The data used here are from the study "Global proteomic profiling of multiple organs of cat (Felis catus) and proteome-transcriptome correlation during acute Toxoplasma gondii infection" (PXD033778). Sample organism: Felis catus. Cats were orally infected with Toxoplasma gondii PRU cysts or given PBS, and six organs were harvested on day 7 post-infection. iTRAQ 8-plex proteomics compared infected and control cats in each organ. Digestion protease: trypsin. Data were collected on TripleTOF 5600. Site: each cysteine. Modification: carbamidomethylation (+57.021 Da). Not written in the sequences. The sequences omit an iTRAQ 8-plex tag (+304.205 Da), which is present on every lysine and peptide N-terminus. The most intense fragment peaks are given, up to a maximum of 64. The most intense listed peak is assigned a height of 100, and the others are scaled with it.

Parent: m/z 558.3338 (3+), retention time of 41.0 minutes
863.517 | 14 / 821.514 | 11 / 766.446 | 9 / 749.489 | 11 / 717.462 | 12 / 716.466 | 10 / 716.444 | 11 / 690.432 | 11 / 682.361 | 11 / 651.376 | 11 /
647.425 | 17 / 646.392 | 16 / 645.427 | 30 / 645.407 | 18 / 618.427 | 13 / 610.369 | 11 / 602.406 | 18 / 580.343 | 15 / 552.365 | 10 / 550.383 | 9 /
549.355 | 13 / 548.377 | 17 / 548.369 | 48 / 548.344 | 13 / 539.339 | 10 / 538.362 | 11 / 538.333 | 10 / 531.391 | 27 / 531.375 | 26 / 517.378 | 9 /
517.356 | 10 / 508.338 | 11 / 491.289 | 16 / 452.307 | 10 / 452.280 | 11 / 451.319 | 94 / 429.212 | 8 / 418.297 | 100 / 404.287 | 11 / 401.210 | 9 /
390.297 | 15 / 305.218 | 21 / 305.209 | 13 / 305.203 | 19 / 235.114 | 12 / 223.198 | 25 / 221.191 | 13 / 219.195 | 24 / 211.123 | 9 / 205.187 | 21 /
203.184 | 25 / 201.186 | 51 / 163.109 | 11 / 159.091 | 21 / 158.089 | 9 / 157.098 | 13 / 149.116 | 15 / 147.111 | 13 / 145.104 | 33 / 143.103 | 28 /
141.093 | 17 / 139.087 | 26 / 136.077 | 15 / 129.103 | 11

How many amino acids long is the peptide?
A total of 9 residues.

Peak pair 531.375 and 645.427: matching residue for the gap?
A difference of 114.052 is observed; it matches asparagine (N), residue mass 114.043.

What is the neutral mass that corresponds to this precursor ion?
The m/z less the proton mass (1.00728), all multiplied by 3, is 1671.980 Da.

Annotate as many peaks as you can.
m/z 451.319: y1 +K
m/z 548.369: y2 +P
m/z 418.297: b1 +L
m/z 531.375: b2 +L
m/z 645.427: b3 +N
m/z 716.466: b4 +A
m/z 863.517: b5 +F
m/z 390.297: a1

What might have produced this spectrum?
LLNAFFDPK
Probability: 99%
Lower-ranked matches: none close